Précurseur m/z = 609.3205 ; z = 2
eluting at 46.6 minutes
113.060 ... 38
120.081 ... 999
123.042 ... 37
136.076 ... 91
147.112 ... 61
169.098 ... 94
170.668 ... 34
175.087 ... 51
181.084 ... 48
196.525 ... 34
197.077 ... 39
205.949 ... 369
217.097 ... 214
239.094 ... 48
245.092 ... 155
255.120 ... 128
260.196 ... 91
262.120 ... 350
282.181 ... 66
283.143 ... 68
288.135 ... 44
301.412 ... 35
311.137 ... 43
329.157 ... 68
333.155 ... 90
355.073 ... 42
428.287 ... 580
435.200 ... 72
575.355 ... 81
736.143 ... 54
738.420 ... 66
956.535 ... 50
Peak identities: F immonium 120.081, Y immonium 136.076, y1 147.112, internal PA 169.098, b2-NH3 245.092, y2 260.196, b2 262.120, internal PAL 282.181, internal FY-CO 283.143, internal FY 311.137, b3 333.155, y4 428.287, y5 575.355, y6 738.420, y8 956.535
Call: FNAFYFPALK
Probability: 0.99
Precursor error: -1.3 ppm
Bond coverage: 7 of 9
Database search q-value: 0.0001
Protein match: PUA domain-containing protein (PF0071, Q8U4L1)
Position in protein: 82-91
Organism: Pyrococcus furiosus

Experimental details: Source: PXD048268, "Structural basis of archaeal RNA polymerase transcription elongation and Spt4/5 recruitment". Source species: Pyrococcus furiosus. His-tag pulldown on MagneHis beads from lysed cells, acetone precipitation, SDS-PAGE with 23 gel slices, in-gel trypsin digestion, C18 nanoLC, Q Exactive HF DDA Top30; Mascot-merged results per lane. Sample conditions: material: His-tag affinity eluate from cell lysate; genotype: His-tagged rpoD (RNA polymerase subunit D); treatment: pulldown bait: His-tagged RNA polymerase; time: 12 hours growth; medium: half-strength SME with yeast extract, peptone, pyruvate; setting: 95 °C, anaerobic. Proteins were digested with trypsin. MS instrument: Q Exactive HF.